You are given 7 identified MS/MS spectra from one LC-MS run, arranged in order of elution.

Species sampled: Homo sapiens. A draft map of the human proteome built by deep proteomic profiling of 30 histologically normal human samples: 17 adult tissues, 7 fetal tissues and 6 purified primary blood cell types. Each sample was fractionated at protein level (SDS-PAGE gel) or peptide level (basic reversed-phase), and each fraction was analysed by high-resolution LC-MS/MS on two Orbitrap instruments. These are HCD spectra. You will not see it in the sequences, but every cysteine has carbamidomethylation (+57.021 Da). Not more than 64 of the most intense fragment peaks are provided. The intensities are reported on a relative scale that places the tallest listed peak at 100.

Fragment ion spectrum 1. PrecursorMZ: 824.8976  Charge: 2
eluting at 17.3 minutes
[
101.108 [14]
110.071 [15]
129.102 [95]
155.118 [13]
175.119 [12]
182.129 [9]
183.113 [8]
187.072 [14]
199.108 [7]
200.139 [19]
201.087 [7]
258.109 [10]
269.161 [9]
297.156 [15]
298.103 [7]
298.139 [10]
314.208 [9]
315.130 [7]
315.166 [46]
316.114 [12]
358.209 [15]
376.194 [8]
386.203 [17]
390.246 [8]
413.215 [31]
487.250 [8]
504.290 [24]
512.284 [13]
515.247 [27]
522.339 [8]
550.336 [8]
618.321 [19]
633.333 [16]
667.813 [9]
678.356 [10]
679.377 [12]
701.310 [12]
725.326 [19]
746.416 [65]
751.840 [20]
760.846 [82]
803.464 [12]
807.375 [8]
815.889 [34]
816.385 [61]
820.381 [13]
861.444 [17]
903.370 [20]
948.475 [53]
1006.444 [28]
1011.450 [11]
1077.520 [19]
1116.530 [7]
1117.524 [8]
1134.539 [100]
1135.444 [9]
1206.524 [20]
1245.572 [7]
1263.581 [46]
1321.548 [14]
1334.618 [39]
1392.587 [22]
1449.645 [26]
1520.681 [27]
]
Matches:
  KADAEGESDLENSRK | 99%
Chemical formula: C65H109N21O29; Intensity explained: 77%; Protein: Talin-1 (TLN1, Q9Y490); Protein's organism: Homo sapiens; Neutral mass: 1647.781 Da
Fragment matches:
101.108 a1
129.102 y1-H2O
182.129 b2-H2O
183.113 b2-NH3
187.072 internal AD
200.139 b2
201.087 internal AE
258.109 internal ADA
297.156 b3-H2O
298.103 internal DAE-H2O
298.139 b3-NH3
315.166 b3
316.114 internal DAE
358.209 a4
386.203 b4
390.246 y3
487.250 a5
504.290 y4
515.247 b5
633.333 y5
667.813 y12²⁺
701.310 b7
725.326 y13²⁺
746.416 y6
751.840 b14²⁺
760.846 y14²⁺
815.889 parent-H2O²⁺
816.385 parent-NH3²⁺
861.444 y7
903.370 b9
948.475 y8
1077.520 y9
1116.530 y10-H2O
1117.524 y10-H2O iso1
1134.539 y10
1245.572 y11-H2O
1263.581 y11
1334.618 y12
1449.645 y13
1520.681 y14

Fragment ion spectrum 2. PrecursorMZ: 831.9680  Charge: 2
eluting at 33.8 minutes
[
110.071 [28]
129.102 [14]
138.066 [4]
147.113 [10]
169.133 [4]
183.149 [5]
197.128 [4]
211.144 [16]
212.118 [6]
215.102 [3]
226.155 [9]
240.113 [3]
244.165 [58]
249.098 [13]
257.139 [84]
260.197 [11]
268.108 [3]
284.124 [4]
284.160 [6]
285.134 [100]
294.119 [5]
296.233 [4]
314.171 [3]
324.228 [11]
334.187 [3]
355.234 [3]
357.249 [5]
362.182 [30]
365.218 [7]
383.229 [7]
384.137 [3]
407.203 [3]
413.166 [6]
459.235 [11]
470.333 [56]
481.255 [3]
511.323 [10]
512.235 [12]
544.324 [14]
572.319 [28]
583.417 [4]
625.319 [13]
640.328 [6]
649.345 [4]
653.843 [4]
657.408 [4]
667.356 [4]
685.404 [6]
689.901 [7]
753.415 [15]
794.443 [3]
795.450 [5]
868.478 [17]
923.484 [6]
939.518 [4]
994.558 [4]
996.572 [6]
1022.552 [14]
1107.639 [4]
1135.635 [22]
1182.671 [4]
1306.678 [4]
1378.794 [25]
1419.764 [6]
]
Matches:
  HFPVSVKPGEEVIPK | 99%
Chemical formula: C78H123N19O21; Intensity explained: 62%; Neutral mass: 1661.921 Da
Fragment matches:
110.071 imm. H
129.102 y1-H2O
147.113 y1
169.133 internal PV-CO
183.149 internal IP-CO
197.128 internal PV
211.144 internal IP
226.155 y2-H2O
244.165 y2
257.139 a2
284.124 internal PGE
284.160 internal PVS
285.134 b2
357.249 y3
383.229 internal PVSV
413.166 internal PGEE
481.255 b4
511.323 internal PVSVK
512.235 internal PGEEV
625.319 internal PGEEVI
649.345 b6-H2O
653.843 b12²⁺
667.356 b6
689.901 y13²⁺
753.415 y7-H2O
795.450 b7
868.478 y8
996.572 y9
1182.671 y11
1306.678 b12
1378.794 y13
1419.764 b13

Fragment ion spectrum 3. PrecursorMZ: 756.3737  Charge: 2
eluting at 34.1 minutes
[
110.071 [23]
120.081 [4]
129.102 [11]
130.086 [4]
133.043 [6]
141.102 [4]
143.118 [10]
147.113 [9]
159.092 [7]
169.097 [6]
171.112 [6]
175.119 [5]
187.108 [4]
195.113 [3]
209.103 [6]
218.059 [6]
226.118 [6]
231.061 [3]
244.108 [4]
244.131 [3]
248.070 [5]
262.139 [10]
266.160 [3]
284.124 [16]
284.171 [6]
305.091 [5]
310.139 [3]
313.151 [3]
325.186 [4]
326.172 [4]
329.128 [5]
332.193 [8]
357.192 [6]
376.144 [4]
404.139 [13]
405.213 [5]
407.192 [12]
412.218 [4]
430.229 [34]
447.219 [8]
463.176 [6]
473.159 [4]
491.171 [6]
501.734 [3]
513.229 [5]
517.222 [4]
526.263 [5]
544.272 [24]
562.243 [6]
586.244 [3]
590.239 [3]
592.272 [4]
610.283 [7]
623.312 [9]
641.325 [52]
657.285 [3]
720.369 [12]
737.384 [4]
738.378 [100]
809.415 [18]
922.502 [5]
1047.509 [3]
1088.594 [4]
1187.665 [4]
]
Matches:
  VSCGWLAPPPN[Deamidated]GQK | 98%
Chemical formula: C67H102N18O20S; Intensity explained: 61%; Protein: Sushi domain-containing protein 2 (SUSD2, Q9UGT4); Protein's organism: Homo sapiens; Neutral mass: 1510.733 Da
Fragment matches:
129.102 y1-H2O
130.086 y1-NH3
133.043 imm. C(cam)
147.113 y1
159.092 imm. W
169.097 b2-H2O
187.108 b2
195.113 internal PP
218.059 internal CG
244.108 internal GW
248.070 internal SC
305.091 internal SCG
310.139 internal PPN[Deamidated]
329.128 b3-H2O
332.193 y3
357.192 internal GWL
404.139 internal CGW
405.213 y8²⁺
407.192 internal PPPN[Deamidated]
447.219 y4
491.171 internal SCGW
517.222 internal CGWL
544.272 y5
562.243 a5
590.239 b5
592.272 internal PPPN[Deamidated]GQ
641.325 y6
738.378 y7
809.415 y8
922.502 y9
1047.509 b10-H2O

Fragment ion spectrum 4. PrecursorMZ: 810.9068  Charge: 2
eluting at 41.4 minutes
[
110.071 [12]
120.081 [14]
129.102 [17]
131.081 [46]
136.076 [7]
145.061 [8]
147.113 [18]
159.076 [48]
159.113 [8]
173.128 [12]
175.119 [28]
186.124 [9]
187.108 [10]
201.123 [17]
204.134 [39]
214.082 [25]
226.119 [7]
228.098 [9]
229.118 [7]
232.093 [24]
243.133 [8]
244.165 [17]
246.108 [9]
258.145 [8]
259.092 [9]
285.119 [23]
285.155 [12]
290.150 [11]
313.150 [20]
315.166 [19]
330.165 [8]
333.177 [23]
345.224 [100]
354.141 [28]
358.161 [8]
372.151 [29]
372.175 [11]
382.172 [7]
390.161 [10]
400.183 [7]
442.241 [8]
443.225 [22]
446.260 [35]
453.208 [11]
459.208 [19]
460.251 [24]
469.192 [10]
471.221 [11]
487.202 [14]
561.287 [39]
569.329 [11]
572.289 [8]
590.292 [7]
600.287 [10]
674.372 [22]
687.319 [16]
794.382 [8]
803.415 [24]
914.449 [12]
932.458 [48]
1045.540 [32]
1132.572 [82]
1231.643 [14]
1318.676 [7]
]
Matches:
  SASGSVSIEEIDLEGK | 99%
Chemical formula: C67H113N17O29; Intensity explained: 66%; Protein: Lamin-B2 (LMNB2, Q03252); Protein's organism: Homo sapiens; Neutral mass: 1619.799 Da
Fragment matches:
129.102 y1-H2O
131.081 a2
145.061 internal SG
147.113 y1
159.076 b2
173.128 internal SI-CO
186.124 y2-H2O
187.108 y2-NH3
201.123 internal SI
204.134 y2
214.082 internal SGS-H2O
228.098 b3-H2O
229.118 internal ID
232.093 internal SGS
243.133 internal IE
246.108 b3
259.092 internal EE
285.119 b4-H2O
315.166 y3-H2O
330.165 internal SIE
333.177 y3
358.161 internal EID
372.151 b5-H2O
372.175 internal IEE
390.161 b5
446.260 y4
459.208 internal SIEE
471.221 b6-H2O
487.202 internal EEID
561.287 y5
674.372 y6
803.415 y7
914.449 y8-H2O
932.458 y8
1045.540 y9
1132.572 y10
1231.643 y11
1318.676 y12

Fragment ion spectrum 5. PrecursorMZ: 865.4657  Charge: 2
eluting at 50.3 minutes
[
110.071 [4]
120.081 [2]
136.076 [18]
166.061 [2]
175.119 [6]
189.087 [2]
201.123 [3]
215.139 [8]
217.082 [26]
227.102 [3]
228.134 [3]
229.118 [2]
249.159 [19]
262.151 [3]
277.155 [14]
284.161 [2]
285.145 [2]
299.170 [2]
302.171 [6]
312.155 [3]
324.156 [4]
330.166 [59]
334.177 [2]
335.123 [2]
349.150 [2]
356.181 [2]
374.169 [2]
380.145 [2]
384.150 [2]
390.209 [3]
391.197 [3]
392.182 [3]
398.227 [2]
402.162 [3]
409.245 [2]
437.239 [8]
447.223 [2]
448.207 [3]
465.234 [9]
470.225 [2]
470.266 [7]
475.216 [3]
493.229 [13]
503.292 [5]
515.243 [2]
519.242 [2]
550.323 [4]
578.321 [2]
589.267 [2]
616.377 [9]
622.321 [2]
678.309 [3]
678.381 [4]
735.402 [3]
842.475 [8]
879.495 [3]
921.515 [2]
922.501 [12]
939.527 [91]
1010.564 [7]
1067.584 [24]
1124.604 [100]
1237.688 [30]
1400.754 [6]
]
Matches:
  TDIYIGGAPPEILQSR | 99%
Chemical formula: C77H124N20O25; Intensity explained: 89%; Protein: Laminin subunit alpha-4 (LAMA4, Q16363); Protein's organism: Homo sapiens; Neutral mass: 1728.917 Da
Fragment matches:
136.076 imm. Y
175.119 y1
189.087 a2
201.123 internal DI-CO
217.082 b2
227.102 internal PE
228.134 internal IGG
229.118 internal DI
249.159 internal IY-CO
262.151 y2
277.155 internal IY
299.170 internal IGGA
302.171 a3
312.155 b3-H2O
324.156 internal PPE
330.166 b3
334.177 internal YIG
390.209 y3
391.197 internal YIGG
392.182 internal DIY
437.239 internal PPEI
465.234 a4
470.266 y8²⁺
475.216 b4-H2O
493.229 b4
503.292 y4
550.323 internal PPEIL
616.377 y5
678.381 internal PPEILQ
842.475 y7
921.515 y8-H2O
922.501 y8-NH3
939.527 y8
1010.564 y9
1067.584 y10
1124.604 y11
1237.688 y12
1400.754 y13

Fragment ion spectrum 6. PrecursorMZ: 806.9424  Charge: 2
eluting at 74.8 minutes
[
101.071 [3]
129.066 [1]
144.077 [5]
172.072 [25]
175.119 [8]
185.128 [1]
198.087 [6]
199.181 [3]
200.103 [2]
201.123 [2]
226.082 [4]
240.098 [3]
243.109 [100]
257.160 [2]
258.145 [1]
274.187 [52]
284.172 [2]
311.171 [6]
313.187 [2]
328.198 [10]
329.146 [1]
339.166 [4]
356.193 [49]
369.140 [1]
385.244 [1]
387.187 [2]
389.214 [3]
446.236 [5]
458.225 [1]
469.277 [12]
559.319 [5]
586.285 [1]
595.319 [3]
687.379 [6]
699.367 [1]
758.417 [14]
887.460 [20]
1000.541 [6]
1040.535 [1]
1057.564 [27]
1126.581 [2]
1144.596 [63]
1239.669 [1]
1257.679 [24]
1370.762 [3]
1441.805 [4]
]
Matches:
  [Carbamyl]-QALISGIEAQLGDVR | 99%
Chemical formula: C68H117N21O24; Intensity explained: 95%; Protein: Keratin, type I cytoskeletal 19 (KRT19, P08727); Protein's organism: Homo sapiens; Neutral mass: 1611.870 Da
Fragment matches:
101.071 imm. Q
144.077 a1
172.072 b1
175.119 y1
185.128 internal AL
200.103 internal AQ
201.123 internal IS
226.082 b2-NH3
243.109 b2
257.160 y2-NH3
258.145 internal ISG
274.187 y2
313.187 internal AQL
328.198 a3
329.146 internal EAQ
339.166 b3-NH3
356.193 b3
385.244 internal ALIS
387.187 internal SGIE
389.214 y3
446.236 y4
469.277 b4
559.319 y5
595.319 b6-H2O
687.379 y6
758.417 y7
887.460 y8
1000.541 y9
1040.535 y10-NH3
1057.564 y10
1126.581 y11-H2O
1144.596 y11
1239.669 y12-H2O
1257.679 y12
1370.762 y13
1441.805 y14

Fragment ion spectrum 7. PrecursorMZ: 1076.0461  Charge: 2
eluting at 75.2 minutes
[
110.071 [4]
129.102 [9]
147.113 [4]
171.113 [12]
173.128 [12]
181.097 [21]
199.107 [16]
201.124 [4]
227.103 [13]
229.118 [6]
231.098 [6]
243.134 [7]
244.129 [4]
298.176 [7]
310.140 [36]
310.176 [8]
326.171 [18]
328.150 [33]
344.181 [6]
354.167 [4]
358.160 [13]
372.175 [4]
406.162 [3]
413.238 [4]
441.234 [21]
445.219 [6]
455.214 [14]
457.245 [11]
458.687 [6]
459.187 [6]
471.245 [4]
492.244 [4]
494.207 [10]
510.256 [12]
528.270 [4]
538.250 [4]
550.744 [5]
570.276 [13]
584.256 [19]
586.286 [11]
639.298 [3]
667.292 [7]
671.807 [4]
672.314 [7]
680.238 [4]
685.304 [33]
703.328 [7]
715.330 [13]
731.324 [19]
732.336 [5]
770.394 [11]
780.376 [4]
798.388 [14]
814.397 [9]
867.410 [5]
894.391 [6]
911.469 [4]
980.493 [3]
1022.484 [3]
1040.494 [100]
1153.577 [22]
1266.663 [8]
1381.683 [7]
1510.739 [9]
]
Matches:
  SLPTELEDLIPEVEEFYK | 99%
Chemical formula: C99H151N19O34; Intensity explained: 72%; Protein: Cullin-5 (CUL5, Q93034); Protein's organism: Homo sapiens; Neutral mass: 2150.078 Da
Fragment matches:
129.102 y1-H2O
147.113 y1
173.128 a2
201.124 b2
298.176 b3
310.140 internal PTE-H2O
310.176 y2
326.171 internal PEV
328.150 internal PTE
344.181 internal TEL
354.167 internal ELE-H2O
358.160 internal LED
372.175 internal ELE
406.162 internal EEF
441.234 internal LPTE
455.214 internal PEVE
457.245 y3
471.245 internal LEDL
510.256 b5-H2O
528.270 b5
570.276 internal PTELE
584.256 internal PEVEE
586.286 y4
685.304 internal PTELED
715.330 y5
731.324 internal PEVEEF
770.394 b7
814.397 y6
867.410 b8-H2O
980.493 b9-H2O
1022.484 y8-H2O
1040.494 y8
1153.577 y9
1266.663 y10
1381.683 y11
1510.739 y12